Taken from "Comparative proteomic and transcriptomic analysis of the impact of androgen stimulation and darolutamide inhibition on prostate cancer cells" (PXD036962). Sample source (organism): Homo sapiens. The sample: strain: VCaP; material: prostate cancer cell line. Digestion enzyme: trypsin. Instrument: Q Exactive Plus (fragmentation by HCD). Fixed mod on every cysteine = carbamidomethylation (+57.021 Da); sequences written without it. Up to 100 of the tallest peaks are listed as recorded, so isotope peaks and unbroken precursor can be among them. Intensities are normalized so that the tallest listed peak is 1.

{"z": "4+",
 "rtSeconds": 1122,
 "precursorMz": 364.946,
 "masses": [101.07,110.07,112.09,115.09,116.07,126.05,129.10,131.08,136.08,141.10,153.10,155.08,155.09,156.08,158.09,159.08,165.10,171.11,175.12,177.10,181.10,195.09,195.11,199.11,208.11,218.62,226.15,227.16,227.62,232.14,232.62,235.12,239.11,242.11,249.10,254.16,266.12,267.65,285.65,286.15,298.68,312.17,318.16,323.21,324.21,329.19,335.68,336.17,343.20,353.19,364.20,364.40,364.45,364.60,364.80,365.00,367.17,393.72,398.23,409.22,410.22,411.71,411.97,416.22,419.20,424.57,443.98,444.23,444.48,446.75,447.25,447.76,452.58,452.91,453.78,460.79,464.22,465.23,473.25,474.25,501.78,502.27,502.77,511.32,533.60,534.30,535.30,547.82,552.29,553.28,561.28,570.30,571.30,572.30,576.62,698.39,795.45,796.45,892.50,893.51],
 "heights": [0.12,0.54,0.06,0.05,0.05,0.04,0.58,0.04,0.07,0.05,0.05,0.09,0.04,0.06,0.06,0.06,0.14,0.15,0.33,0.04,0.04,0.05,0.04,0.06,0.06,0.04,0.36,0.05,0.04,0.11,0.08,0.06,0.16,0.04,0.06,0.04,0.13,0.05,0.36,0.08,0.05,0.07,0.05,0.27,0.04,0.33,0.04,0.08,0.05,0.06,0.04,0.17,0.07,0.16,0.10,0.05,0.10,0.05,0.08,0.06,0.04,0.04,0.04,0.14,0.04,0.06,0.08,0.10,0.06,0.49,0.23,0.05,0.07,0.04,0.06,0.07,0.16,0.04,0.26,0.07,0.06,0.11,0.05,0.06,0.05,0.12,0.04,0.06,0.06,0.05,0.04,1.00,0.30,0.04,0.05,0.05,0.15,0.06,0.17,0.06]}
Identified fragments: y(1) at 175.12 | y(2) at 232.14 | y(3) at 329.19 | y(3)++ at 165.10 | y(4) at 416.22 | y(5) at 473.25 | y(6) at 570.30 | y(6)++ at 285.65 | y(7) at 698.39 | y(8) at 795.45 | y(8)++ at 398.23 | y(9) at 892.50 | y(9)++ at 446.75 | y(13)+++ at 452.58 | b(2) at 199.11 | y(1)-NH3 at 158.09 | y(3)-NH3 at 312.17 | y(6)-H2O at 552.29 | y(10)-H2O++ at 501.78 | y(10)-NH3++ at 502.27 | b(2)-H2O at 181.10 | b(4)-H2O at 419.20 | a(2) at 171.11 | internal PG at 155.08 | internal PP at 195.11 | internal PK at 226.15 | internal TH at 239.11 | internal PGS at 242.11 | internal HQ at 266.12 | internal PTH-H2O at 318.16 | internal PPK at 323.21 | internal PTH at 336.17 | internal THQ at 367.17 | internal PTHQ at 464.22 | internal PTHQP at 561.28 | immonium Q at 101.07 | immonium H at 110.07 | immonium R-NH3 at 112.09 | internal PK iso1 at 227.16 | y(6)++ iso1 at 286.15 | internal PPK iso1 at 324.21 | y(9)++ iso1 at 447.25 | y(9)++ iso2 at 447.76 | y(13)+++ iso1 at 452.91 | internal PTHQ iso1 at 465.23 | y(5) iso1 at 474.25 | y(10)-NH3++ iso1 at 502.77 | y(6) iso1 at 571.30 | y(6) iso2 at 572.30 | y(8) iso1 at 796.45 | y(9) iso1 at 893.51
Peptide: TPTHQPPKPGSPGR
P(correct): 0.99
Modifications: none
Chemical formula: C63H101N21O19
Calculated monoisotopic mass: 1455.7583 Da
Backbone bonds with an ion: 11 of 13